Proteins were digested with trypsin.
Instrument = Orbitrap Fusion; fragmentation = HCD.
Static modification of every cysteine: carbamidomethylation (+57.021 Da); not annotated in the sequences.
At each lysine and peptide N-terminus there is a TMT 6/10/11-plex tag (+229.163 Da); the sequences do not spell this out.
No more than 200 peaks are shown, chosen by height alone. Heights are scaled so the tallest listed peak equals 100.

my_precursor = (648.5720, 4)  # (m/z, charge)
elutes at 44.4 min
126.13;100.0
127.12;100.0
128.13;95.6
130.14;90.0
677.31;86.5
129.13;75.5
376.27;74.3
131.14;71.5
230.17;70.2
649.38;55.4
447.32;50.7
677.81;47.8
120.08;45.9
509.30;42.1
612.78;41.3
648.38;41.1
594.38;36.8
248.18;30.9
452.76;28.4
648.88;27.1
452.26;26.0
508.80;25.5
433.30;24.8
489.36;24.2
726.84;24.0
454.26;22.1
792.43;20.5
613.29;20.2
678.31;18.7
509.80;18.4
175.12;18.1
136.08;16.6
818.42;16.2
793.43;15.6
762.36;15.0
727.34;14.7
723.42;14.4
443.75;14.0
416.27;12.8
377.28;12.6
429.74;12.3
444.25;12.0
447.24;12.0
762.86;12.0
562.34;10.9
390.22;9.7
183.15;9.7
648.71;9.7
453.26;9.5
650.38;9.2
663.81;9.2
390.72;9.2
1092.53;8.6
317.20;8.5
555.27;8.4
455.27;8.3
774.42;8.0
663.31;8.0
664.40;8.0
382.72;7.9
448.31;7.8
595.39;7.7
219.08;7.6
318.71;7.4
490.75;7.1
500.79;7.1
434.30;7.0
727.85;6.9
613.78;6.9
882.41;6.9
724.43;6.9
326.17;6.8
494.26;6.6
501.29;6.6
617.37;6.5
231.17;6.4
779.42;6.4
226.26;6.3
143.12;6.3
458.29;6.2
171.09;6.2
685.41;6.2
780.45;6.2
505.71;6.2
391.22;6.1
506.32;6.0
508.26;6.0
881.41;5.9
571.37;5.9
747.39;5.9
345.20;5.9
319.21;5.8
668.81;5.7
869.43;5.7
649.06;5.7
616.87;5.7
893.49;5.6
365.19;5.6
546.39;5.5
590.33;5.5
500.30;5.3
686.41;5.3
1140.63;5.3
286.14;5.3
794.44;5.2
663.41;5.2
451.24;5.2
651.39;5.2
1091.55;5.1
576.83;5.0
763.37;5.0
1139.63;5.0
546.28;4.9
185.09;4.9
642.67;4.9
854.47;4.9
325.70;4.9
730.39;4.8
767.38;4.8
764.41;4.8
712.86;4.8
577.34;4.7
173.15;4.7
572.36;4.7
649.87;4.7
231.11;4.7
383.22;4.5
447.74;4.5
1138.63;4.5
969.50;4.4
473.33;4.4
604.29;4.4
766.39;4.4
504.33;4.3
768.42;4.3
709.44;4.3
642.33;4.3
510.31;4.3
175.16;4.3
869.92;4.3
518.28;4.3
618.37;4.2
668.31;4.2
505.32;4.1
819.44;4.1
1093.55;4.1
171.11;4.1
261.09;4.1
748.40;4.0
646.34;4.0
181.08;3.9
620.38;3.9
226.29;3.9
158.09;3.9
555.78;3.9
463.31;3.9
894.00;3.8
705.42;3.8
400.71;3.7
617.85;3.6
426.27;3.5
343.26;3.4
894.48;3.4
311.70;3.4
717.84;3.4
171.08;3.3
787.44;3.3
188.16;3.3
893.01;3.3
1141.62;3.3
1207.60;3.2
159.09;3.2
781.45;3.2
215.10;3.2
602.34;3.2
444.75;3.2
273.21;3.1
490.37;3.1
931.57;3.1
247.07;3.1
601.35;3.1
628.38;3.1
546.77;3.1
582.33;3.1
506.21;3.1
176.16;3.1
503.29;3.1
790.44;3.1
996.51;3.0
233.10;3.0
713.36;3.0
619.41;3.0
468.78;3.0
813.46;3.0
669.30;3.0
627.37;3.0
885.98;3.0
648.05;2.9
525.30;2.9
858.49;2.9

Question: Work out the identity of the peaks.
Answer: 376.27: y1 +K; 447.32: y2 +A; 594.38: y3 +F; 723.42: y4 +E; 854.47: y5 +M; 969.50: y6 +D; 317.20: b1 +S; 416.27: b2 +V; 325.70: b4++ +PH; 764.41: b5 +N; 382.72: b5++; 447.24: b6++ +E; 490.75: b7++ +S; 555.27: b8++ +E; 612.78: b9++ +D; 677.31: b10++ +E; 726.84: b11++ +V; 762.36: b12++ +A; 869.43: b14++ +VD; 705.42: y4-H2O; 747.39: b5-NH3; 1091.55: b8-H2O; 1092.53: b8-NH3; 546.28: b8-H2O++; 604.29: b9-NH3++; 668.31: b10-H2O++; 668.81: b10-NH3++; 717.84: b11-H2O++; 143.12: int(VA-CO); 171.11: int(VA); 215.10: int(VD); 219.08: int(DM-CO); 233.10: int(ME-CO); 247.07: int(DM); 261.09: int(ME); 286.14: int(AVD); 120.08: imm(F); 230.17: tag ion; 126.13: reporter; 127.12: reporter; 128.13: reporter; 129.13: reporter; 130.14: reporter; 131.14: reporter; 231.17: tag ion isotope; 377.28: y1 isotope; 383.22: b5++ isotope; 447.74: b6++ isotope; 613.29: b9++ isotope; 613.78: b9++ 2nd isotope; 677.81: b10++ isotope; 678.31: b10++ 2nd isotope; 724.43: y4 isotope; 727.34: b11++ isotope; 727.85: b11++ 2nd isotope; 748.40: b5-NH3 isotope; 762.86: b12++ isotope

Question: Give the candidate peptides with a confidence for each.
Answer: SVPHNESEDEVAVDMEFAK, 0.99

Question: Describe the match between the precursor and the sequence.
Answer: The calculated m/z is 648.5729, so the error is -1.5 ppm.

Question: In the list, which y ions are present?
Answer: y1, y2, y3, y4, y5 and y6.